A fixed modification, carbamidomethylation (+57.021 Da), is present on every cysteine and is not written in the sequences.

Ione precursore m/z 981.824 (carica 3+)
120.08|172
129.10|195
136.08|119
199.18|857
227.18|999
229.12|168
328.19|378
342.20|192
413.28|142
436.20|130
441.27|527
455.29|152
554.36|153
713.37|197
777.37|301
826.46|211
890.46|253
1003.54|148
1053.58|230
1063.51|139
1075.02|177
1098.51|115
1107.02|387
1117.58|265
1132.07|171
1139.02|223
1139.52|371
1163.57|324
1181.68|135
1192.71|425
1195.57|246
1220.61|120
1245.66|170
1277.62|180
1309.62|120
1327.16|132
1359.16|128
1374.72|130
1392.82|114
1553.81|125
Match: ILVDILSYM[+15.9949]DFNEEKNLLNNINM[+15.9949]R
Confidence in the match: confident
Also possible: none
Formula: C128H207N33O42S2 | Monoisotopic mass: 2942.4518 Da | Bond coverage: 11 of 23
Marked peaks: imm(F) (120.08), imm(Y) (136.08), a2 (199.18), b2 (227.18), int(DI) (229.12), int(LVD) (328.19), int(DIL) (342.20), a4 (413.28), y3 (436.20), b4 (441.27), b5 (554.36), y6-CH4SO (713.37), y6 (777.37), y7-CH4SO (826.46), y7 (890.46), y8 (1003.54), y9-CH4SO (1053.58), y18-CH4SO^2 (1107.02), y9 (1117.58), b19-H2O^2 (1132.07), y18^2 (1139.02), y18^2+i (1139.52), y19-CH4SO^2 (1163.57), y10-CH4SO (1181.68), y19^2 (1195.57), y21-CH4SO^2 (1277.62), y21^2 (1309.62), y22-CH4SO^2 (1327.16), y22^2 (1359.16), y11 (1374.72), y13-CH4SO (1553.81)

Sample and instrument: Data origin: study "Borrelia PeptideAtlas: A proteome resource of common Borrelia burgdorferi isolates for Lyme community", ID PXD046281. In terms of species, the sample is from Borreliella burgdorferi. The sample: run type: fraction series; strain: B31-5A4; extract: total proteome, high pH reversed-phase fractionation; fraction: fraction 11.